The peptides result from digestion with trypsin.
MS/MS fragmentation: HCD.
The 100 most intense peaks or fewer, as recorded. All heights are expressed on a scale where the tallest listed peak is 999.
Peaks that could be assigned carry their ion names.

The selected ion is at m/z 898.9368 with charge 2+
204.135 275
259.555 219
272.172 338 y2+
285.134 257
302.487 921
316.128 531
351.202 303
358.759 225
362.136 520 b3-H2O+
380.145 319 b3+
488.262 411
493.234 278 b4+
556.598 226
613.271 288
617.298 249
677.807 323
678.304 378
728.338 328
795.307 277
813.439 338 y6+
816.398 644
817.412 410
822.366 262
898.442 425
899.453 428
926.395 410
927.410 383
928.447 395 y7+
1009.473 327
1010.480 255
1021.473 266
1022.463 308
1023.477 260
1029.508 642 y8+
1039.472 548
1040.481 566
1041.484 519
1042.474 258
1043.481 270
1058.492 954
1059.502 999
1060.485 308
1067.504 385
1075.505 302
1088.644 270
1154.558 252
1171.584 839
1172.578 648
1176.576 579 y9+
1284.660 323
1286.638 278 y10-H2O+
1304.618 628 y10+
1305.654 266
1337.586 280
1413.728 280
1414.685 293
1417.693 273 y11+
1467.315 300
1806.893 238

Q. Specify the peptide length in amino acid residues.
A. 14 residues long.

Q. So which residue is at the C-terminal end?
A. R (arginine).

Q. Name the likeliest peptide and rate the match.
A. DTYLQFTDLQNWPR (prob. 99%)